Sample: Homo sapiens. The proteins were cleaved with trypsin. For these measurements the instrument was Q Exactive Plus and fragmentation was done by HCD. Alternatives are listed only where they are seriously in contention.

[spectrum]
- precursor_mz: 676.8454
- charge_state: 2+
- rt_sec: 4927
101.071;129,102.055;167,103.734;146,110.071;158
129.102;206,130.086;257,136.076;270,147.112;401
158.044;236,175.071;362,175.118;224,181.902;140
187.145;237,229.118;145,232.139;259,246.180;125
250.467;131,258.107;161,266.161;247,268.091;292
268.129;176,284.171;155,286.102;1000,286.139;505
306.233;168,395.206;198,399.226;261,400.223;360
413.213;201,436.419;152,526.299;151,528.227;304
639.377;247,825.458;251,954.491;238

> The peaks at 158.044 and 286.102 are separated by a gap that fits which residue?
A difference of 128.058 is observed; it matches glutamine (Q), residue mass 128.059.

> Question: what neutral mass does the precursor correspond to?
It is 1351.676 Da, since (m/z − 1.00728) × 2 gives that value.

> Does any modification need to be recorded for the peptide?
Yes, the peptide is modified: formylation on the N-terminus.

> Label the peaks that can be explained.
{"147.112": "y(1) +K", "284.171": "y(2) +H", "413.213": "y(3) +E", "526.299": "y(4) +I", "639.377": "y(5) +L", "825.458": "y(6) +W", "158.044": "b(1) +[+27.9949]-E", "286.102": "b(2) +Q", "528.227": "b(4) +IE", "129.102": "y(1)-H2O", "130.086": "y(1)-NH3", "266.161": "y(2)-H2O", "395.206": "y(3)-H2O", "268.091": "b(2)-H2O", "258.107": "a(2)", "101.071": "imm Q", "102.055": "imm E", "110.071": "imm H"}

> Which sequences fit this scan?
[+27.9949]-EQIEWLIEHK
Confidence: 90%

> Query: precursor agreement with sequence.
Since the calculated m/z is 676.8459, the error works out to -0.7 ppm.

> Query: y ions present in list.
y1, y2, y3, y4, y5 and y6.

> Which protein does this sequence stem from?
Cullin-5 (CUL5, Q93034), residues 755 to 764.